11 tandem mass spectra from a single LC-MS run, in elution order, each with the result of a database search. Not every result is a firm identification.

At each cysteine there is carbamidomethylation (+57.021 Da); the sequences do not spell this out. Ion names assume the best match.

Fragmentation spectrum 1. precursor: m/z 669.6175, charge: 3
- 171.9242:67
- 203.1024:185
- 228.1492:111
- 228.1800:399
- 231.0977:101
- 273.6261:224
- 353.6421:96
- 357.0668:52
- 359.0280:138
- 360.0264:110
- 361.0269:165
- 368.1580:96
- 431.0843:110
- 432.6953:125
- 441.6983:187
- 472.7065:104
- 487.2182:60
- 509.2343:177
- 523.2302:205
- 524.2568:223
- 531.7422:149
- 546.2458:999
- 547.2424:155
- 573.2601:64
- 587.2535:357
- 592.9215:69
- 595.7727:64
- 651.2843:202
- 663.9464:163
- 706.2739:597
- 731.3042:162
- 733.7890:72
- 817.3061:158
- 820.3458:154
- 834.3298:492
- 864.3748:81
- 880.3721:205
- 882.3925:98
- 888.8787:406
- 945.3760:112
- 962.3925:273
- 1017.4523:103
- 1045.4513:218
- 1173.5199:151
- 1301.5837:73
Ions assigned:
- y4, 546.2458
- y4++, 273.6261
- y5, 706.2739
- y5++, 353.6421
- y6, 834.3298
- y7, 962.3925
- y12++, 820.3458
- y13++, 888.8787
- y13+++, 592.9215
- b2, 231.0977
- b3, 368.1580
- b4, 524.2568
- b7, 882.3925
- b7++, 441.6983
- b8, 1045.4513
- b8++, 523.2302
- b9, 1173.5199
- b9++, 587.2535
- b10, 1301.5837
- b10++, 651.2843
- b11++, 731.3042
- y6-NH3, 817.3061
- y7-NH3, 945.3760
- y11-NH3++, 733.7890
- y13-NH3++, 880.3721
- b7-H2O, 864.3748
- b7-H2O++, 432.6953
- a2, 203.1024
- a8, 1017.4523
- precursor-NH3+++, 663.9464
Peptide: TEHRPCTYQQCPCNR [99%]

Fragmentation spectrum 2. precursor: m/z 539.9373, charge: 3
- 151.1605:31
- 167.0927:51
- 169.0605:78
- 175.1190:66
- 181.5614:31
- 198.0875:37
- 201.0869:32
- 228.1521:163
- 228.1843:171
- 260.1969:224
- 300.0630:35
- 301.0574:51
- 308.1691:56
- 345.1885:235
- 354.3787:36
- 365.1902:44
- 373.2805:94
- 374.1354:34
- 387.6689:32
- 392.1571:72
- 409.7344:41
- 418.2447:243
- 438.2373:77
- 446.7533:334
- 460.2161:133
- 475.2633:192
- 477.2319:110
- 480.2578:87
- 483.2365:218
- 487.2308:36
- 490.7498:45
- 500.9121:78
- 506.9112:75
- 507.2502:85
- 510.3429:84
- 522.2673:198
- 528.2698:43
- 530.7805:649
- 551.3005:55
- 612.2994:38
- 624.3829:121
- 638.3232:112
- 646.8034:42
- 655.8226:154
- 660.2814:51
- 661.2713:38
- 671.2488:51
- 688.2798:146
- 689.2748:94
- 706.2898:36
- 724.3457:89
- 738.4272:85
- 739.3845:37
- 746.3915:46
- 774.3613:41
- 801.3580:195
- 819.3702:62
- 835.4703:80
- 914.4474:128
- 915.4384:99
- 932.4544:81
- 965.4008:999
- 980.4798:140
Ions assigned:
- y1, 175.1190
- y4, 480.2578
- y5, 551.3005
- y7, 739.3845
- y12++, 612.2994
- y13++, 655.8226
- y14++, 724.3457
- y14+++, 483.2365
- y15+++, 506.9112
- b3, 308.1691
- b6, 638.3232
- b10, 980.4798
- b10++, 490.7498
- y13-H2O++, 646.8034
- y15+++ isotope, 507.2502
Peptide: VAHSDKPGSTSAASFR [90%]
Probable co-eluting peptide: EGGPNNHLLK, 2+, precursor 539.79. Ions: y2 260.1969, y3 373.2805, y4 510.3429, y5 624.3829, b7 706.2898, y6 738.4272, b8 819.3702, b9 932.4544

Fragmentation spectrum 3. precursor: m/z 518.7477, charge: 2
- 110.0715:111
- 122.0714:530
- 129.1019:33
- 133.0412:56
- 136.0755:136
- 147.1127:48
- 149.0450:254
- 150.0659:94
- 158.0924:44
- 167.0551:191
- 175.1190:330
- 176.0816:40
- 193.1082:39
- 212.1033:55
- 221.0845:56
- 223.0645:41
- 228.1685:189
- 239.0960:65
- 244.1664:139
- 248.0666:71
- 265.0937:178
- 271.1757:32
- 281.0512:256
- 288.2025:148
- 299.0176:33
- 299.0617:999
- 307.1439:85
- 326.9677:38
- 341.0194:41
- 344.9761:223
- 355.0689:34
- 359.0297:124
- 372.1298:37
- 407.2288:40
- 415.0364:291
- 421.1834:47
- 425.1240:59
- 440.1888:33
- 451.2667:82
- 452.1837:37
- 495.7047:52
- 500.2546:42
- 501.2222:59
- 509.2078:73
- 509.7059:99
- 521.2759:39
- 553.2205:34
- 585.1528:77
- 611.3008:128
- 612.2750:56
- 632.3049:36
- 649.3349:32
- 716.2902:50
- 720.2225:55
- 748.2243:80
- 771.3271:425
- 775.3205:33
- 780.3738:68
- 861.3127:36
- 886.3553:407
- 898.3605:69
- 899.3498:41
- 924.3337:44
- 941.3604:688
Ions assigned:
- y1, 147.1127
- y2, 244.1664
- y3, 407.2288
- y4, 521.2759
- y5, 649.3349
- y6, 780.3738
- y1-H2O, 129.1019
- y5-NH3, 632.3049
- b6-H2O, 775.3205
- imm Y, 136.0755
Peptide: QQMQNYPK [90%]

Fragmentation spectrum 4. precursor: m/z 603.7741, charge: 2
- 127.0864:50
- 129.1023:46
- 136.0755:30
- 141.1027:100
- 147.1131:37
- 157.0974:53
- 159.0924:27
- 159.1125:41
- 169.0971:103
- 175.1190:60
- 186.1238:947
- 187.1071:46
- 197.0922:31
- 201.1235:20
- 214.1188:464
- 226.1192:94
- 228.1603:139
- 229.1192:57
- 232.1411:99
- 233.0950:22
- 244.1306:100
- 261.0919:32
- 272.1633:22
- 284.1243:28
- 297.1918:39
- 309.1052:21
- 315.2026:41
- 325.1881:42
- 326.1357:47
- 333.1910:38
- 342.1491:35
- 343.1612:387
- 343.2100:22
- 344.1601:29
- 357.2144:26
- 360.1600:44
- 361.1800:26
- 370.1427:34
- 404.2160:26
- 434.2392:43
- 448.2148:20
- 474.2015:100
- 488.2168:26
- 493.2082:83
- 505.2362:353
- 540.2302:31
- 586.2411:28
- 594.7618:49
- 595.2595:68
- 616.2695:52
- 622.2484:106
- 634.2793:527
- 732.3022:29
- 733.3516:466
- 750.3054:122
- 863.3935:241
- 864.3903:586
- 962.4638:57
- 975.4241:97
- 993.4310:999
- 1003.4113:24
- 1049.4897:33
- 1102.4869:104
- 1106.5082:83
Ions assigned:
- y1, 175.1190
- y2, 232.1411
- y3, 361.1800
- y4, 448.2148
- y5, 505.2362
- y6, 634.2793
- y7, 733.3516
- y8, 864.3903
- y9, 993.4310
- b2, 214.1188
- b3, 343.1612
- b4, 474.2015
- y3-NH3, 344.1601
- y6-H2O, 616.2695
- b2-NH3, 197.0922
- b3-NH3, 326.1357
- a2, 186.1238
- precursor-NH3++, 595.2595
- internal VE-CO, 201.1235
- internal VE, 229.1192
- internal EM-CO, 233.0950
- internal EM, 261.0919
- internal VEM-H2O, 342.1491
- internal VEM, 360.1600
Peptide: NVEMVEGSEGR [99%]

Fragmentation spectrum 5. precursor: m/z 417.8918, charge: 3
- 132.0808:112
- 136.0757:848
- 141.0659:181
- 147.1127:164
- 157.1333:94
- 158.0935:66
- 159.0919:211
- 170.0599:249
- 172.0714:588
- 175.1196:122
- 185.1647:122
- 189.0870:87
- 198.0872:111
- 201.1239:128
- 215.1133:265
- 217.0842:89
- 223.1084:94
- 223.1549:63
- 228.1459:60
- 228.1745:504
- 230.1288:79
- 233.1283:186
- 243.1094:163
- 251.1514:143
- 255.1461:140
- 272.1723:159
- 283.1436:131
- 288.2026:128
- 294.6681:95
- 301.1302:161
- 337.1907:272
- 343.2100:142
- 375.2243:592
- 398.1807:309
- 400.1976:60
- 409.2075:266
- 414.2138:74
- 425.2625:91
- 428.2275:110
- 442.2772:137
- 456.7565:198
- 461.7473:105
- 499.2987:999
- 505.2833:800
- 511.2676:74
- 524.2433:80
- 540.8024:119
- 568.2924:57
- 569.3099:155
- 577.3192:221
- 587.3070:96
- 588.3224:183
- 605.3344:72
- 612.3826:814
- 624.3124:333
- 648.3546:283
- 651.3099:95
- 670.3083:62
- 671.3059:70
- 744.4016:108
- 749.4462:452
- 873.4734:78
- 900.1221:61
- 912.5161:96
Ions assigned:
- y1, 175.1196
- y2, 272.1723
- y3, 343.2100
- y4, 442.2772
- y5, 499.2987
- y6, 612.3826
- y7, 749.4462
- y7++, 375.2243
- y8, 912.5161
- y8++, 456.7565
- y9++, 505.2833
- y10++, 540.8024
- y11++, 569.3099
- b3, 172.0714
- b4, 243.1094
- y1-NH3, 158.0935
- y2-NH3, 255.1461
- a4, 215.1133
- internal HL-CO, 223.1549
- internal HL, 251.1514
- internal YH, 301.1302
- internal PYH, 398.1807
- internal YHL, 414.2138
- internal PYHL, 511.2676
- internal PYHLG, 568.2924
- imm Y, 136.0757
Peptide: GGGAPYHLGVAPR [99%]

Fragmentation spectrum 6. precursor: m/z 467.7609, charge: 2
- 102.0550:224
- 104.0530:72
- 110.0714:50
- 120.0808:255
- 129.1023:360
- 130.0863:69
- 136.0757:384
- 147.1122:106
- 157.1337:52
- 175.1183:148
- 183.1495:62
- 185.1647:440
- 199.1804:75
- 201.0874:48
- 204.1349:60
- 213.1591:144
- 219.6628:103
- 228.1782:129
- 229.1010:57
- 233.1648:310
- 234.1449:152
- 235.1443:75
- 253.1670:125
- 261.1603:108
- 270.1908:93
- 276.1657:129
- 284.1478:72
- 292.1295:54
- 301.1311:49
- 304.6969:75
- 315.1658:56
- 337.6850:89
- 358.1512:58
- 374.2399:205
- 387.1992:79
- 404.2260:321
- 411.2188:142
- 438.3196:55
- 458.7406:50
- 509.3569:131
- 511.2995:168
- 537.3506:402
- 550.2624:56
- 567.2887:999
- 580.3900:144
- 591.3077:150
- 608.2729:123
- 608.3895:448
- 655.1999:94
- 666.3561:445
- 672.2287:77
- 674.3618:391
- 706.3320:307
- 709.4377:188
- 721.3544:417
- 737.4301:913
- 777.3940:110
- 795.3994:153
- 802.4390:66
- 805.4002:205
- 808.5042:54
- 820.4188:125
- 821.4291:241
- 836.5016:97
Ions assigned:
- y1, 147.1122
- y2, 204.1349
- y4, 374.2399
- y5, 511.2995
- y6, 674.3618
- y6++, 337.6850
- y7, 821.4291
- y7++, 411.2188
- b2, 261.1603
- y1-H2O, 129.1023
- y1-NH3, 130.0863
- a2, 233.1648
- internal YHG, 358.1512
- imm H, 110.0714
- imm F, 120.0808
- imm Y, 136.0757
Peptide: LFYHGLGK [99%]
Probable co-eluting peptide: LRPVAAEVYQTR, 3+, precursor 468.26. Ions: y1 175.1183, b2 270.1908, y2 276.1657, y3 404.2260, b5 537.3506, y4 567.2887, b6 608.3895, y5 666.3561, b7 737.4301, y6 795.3994, b8 836.5016

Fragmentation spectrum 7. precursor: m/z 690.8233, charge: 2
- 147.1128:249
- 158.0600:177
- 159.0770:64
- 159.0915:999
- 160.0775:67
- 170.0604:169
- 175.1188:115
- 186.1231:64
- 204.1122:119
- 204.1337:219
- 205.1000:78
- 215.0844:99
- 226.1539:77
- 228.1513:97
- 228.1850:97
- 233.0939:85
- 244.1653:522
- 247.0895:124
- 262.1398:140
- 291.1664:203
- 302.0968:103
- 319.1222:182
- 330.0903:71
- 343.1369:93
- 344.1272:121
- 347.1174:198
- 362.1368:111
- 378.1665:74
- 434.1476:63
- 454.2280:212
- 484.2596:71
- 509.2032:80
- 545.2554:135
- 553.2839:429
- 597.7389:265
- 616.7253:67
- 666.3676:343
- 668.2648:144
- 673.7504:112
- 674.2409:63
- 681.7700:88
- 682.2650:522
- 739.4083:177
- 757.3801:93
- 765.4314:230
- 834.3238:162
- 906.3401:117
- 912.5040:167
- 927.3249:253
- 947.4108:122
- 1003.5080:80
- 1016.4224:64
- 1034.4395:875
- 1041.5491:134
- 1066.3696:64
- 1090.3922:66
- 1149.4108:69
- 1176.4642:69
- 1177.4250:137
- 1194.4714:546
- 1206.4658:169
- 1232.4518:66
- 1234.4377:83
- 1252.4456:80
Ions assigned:
- y1, 175.1188
- b2, 233.0939
- b3, 362.1368
- b4, 509.2032
- b2-H2O, 215.0844
- b3-H2O, 344.1272
- a2, 205.1000
Peptide: MTEFVLCATH(+15.99)R [55%]; M(+15.99)TEFVLCATHR [35%]
The doubt is over which residue is modified.

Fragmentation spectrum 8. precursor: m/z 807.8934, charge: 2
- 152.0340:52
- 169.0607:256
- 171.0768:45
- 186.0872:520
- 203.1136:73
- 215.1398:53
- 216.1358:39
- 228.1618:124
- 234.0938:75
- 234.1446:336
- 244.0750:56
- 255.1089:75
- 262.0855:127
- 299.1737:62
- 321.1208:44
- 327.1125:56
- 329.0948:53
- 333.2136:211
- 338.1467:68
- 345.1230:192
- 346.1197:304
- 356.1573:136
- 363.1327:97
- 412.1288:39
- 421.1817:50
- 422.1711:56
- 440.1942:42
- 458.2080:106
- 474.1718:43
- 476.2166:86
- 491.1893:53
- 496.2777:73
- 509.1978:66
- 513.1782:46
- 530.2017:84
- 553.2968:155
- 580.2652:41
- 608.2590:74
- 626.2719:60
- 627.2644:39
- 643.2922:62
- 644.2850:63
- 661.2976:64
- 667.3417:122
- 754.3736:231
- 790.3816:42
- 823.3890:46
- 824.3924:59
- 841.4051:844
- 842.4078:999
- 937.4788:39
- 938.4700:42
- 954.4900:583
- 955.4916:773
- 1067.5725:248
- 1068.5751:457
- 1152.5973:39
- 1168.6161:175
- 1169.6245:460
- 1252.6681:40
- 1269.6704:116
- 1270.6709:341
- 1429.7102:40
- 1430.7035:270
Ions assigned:
- y2, 234.1446
- y3, 333.2136
- y4, 496.2777
- y5, 553.2968
- y6, 667.3417
- y7, 754.3736
- y8, 841.4051
- y9, 954.4900
- y10, 1067.5725
- y11, 1168.6161
- y12, 1269.6704
- y13, 1429.7102
- b2, 186.0872
- b3, 346.1197
- b6, 661.2976
- y2-H2O, 216.1358
- y8-H2O, 823.3890
- b2-NH3, 169.0607
- b3-NH3, 329.0948
- b5-H2O, 530.2017
- b6-H2O, 643.2922
- internal TL, 215.1398
- internal CT-H2O, 244.0750
- internal CT, 262.0855
- internal CTT-H2O, 345.1230
- internal CTT, 363.1327
- internal CTTL, 476.2166
- internal QCTT, 491.1893
Peptide: GQCTTLISSNGYVSK [99%]

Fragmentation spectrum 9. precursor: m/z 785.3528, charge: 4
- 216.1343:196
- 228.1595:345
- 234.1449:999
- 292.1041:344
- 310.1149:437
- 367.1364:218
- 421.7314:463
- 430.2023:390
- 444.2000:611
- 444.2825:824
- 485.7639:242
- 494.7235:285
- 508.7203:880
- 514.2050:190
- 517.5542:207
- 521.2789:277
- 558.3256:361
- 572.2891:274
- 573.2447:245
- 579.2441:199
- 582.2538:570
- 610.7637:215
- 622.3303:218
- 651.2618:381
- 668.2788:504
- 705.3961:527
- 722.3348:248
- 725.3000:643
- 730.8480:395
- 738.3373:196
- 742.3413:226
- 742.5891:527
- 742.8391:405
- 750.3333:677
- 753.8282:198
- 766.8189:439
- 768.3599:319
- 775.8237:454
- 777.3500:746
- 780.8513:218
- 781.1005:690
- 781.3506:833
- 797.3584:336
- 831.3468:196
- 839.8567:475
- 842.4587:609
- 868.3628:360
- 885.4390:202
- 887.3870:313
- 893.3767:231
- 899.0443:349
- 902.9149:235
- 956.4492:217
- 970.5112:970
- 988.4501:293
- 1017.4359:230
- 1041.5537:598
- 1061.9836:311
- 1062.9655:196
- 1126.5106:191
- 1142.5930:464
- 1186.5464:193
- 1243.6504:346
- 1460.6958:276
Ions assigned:
- y2, 234.1449
- y4, 444.2825
- y5, 558.3256
- y6, 705.3961
- y7, 842.4587
- y7++, 421.7314
- y9, 970.5112
- y9++, 485.7639
- y10, 1041.5537
- y10++, 521.2789
- y11, 1142.5930
- y12, 1243.6504
- y12++, 622.3303
- y14, 1460.6958
- y14++, 730.8480
- y19++, 988.4501
- y20++, 1061.9836
- y21++, 1126.5106
- y27++++, 742.3413
- b3, 310.1149
- b4, 367.1364
- b5, 514.2050
- b6, 651.2618
- b7, 750.3333
- b8, 887.3870
- b8++, 444.2000
- b9++, 508.7203
- b10++, 582.2538
- b11++, 610.7637
- b12++, 668.2788
- b13++, 725.3000
- b14++, 775.8237
- b14+++, 517.5542
- b15++, 839.8567
- b16++, 868.3628
- b16+++, 579.2441
- b25+++, 899.0443
- y2-H2O, 216.1343
- y14-NH3++, 722.3348
- b3-H2O, 292.1041
- b10-H2O++, 573.2447
- b14-H2O++, 766.8189
- b15-NH3++, 831.3468
- precursor-H2O++++, 780.8513
- precursor-NH3++++, 781.1005
- y27++++ isotope, 742.5891
- y27++++ 2nd isotope, 742.8391
- precursor-NH3++++ isotope, 781.3506
Peptide: GDHGFHVHEFGDNTQGCTTAGAHFNPLSK [99%]

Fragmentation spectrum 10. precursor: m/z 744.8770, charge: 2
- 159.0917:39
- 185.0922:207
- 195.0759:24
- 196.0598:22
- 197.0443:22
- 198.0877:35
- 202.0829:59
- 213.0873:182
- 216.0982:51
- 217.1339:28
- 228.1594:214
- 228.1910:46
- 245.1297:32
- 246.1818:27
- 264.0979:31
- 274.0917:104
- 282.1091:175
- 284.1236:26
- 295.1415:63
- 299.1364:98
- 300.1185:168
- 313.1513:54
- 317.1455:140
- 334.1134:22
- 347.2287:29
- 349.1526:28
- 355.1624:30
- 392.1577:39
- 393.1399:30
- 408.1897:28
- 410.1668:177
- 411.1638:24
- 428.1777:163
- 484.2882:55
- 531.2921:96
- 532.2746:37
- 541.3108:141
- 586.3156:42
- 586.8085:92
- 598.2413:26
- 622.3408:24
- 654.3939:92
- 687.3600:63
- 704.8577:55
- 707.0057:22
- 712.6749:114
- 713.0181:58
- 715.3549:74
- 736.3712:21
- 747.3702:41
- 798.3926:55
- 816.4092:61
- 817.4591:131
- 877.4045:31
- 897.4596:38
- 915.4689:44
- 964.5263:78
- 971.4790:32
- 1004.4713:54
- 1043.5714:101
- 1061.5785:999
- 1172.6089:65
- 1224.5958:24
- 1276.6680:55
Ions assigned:
- y2, 246.1818
- y3, 347.2287
- y4, 484.2882
- y5, 541.3108
- y6, 654.3939
- y7, 817.4591
- y8, 964.5263
- y9, 1061.5785
- y9++, 531.2921
- y11, 1276.6680
- y12++, 687.3600
- b2, 213.0873
- b3, 300.1185
- b4, 428.1777
- y9-H2O, 1043.5714
- y10-NH3, 1172.6089
- y10-H2O++, 586.3156
- y10-NH3++, 586.8085
- b2-H2O, 195.0759
- b3-H2O, 282.1091
- b4-H2O, 410.1668
- a2, 185.0922
- precursor-NH3++, 736.3712
- internal SQ-H2O, 198.0877
- internal SQ, 216.0982
- internal PF-CO, 217.1339
- internal PF, 245.1297
- internal PSQ-H2O, 295.1415
- internal PSQ, 313.1513
- internal PFY, 408.1897
- internal PFYLGH, 715.3549
Peptide: DPSQPFYLGHTVK [99%]

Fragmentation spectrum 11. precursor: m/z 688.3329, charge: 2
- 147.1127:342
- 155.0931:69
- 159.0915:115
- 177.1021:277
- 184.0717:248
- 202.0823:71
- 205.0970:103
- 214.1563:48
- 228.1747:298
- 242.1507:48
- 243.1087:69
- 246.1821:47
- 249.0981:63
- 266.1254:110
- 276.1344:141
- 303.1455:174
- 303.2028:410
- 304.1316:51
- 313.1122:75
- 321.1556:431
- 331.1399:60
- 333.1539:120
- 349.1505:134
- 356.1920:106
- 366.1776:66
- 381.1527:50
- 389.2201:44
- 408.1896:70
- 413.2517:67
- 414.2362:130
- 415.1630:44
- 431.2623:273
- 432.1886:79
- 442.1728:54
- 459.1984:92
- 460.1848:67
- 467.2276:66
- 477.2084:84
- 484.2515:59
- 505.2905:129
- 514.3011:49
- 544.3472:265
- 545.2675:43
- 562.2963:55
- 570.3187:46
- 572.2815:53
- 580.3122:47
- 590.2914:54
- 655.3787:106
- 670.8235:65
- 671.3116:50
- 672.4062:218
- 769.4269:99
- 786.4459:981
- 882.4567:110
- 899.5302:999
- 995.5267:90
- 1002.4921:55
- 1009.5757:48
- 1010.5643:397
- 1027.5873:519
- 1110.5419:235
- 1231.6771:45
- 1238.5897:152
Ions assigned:
- y8, 1110.5419
- b2, 266.1254
- b3, 381.1527
- y2-NH3, 321.1556
- b2-NH3, 249.0981
- b4-NH3, 477.2084
- b5-NH3, 590.2914
- imm W, 159.0915
Peptide: HQDILMWNYR [90%]
Probable co-eluting peptide: GSGFQLNQLQGVK, 2+, precursor 688.37. Ions: y1 147.1127, b3 202.0823, y2 246.1821, y3 303.2028, b4 349.1505, y4 431.2623, y5 544.3472, y6 672.4062, y7 786.4459, y8 899.5302, y9 1027.5873, y11 1231.6771

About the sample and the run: The sample was prepared from Equus caballus. Paired proteomic comparison of seminal plasma and spermatozoa fractions obtained from the same ejaculates of adult stallions. The aim is to compare abundance-based functional specialization between the two semen compartments. Sample conditions: material: spermatozoa (semen pellet). The proteins had been digested by trypsin. How were the spectra acquired? On Q Exactive HF, using HCD.